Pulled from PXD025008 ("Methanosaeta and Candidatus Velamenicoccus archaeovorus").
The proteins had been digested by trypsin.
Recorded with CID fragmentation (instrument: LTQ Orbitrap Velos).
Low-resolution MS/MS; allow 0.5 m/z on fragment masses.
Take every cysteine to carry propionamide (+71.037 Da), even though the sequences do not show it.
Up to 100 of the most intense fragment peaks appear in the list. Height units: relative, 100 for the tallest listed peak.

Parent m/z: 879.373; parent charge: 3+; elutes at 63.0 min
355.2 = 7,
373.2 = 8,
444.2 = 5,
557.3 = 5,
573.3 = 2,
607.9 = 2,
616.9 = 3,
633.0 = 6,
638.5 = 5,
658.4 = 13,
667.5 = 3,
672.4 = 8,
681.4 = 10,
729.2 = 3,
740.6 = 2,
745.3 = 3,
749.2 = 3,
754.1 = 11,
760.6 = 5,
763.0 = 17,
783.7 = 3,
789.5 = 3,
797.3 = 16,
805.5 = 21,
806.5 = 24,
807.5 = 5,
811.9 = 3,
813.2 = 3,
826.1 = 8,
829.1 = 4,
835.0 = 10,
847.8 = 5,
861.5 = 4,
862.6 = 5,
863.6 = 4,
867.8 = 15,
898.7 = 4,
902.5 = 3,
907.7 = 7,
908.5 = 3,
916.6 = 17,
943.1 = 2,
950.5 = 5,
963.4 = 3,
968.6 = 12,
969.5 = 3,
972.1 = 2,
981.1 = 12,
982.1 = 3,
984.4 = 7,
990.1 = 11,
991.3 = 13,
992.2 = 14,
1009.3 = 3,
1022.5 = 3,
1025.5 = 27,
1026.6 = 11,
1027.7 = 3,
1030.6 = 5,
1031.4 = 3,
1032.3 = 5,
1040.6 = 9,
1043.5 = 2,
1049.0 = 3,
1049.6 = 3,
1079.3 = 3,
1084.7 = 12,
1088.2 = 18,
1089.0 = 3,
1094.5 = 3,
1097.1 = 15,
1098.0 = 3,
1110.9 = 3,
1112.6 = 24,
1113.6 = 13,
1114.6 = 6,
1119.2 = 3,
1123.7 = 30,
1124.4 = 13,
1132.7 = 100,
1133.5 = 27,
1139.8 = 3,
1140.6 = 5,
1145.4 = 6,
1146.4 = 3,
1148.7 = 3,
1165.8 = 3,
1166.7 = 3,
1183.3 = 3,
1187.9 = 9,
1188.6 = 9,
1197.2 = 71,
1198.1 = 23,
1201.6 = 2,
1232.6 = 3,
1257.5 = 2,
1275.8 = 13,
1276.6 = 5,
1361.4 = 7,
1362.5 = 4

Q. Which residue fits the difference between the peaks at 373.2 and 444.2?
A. The spacing of 71.0 matches alanine (A), whose residue mass is 71.0.

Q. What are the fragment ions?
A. 355.2 [y3-H2O] | 373.2 [y3] | 444.2 [y4] | 557.3 [y5] | 616.9 [b12++] | 658.4 [y6] | 681.4 [b13++] | 763.0 [b14++] | 797.3 [b15-H2O++] | 805.5 [y7] | 806.5 [b15++] | 835.0 [b16++] | 916.6 [b17++] | 968.6 [y8] | 969.5 [y8 isotope] | 990.1 [b18++] | 1025.5 [y9] | 1026.6 [y9 isotope] | 1030.6 [b10] | 1040.6 [b19++] | 1088.2 [b20-H2O++] | 1097.1 [b20++] | 1112.6 [y10] | 1113.6 [y10 isotope] | 1123.7 [b21-H2O++] | 1132.7 [b21++] | 1145.4 [b11] | 1146.4 [b11 isotope] | 1197.2 [b22++] | 1275.8 [y11] | 1276.6 [y11 isotope]

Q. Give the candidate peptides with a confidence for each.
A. DGQHSGEDGFDSEYSGYFTLAEPK
Confidence: 99%

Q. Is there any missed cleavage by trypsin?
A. No.

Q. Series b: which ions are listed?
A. b10, b11, b12, b13, b14, b15, b16, b17, b18, b19, b20, b21 and b22.

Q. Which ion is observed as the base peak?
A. m/z: 1132.7 | Ion: b21++ | Description: the first 21 residues (DGQHSGEDGFDSEYSGYFTLA), charge 2+

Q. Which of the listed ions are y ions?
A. y3, y4, y5, y6, y7, y8, y9, y10 and y11.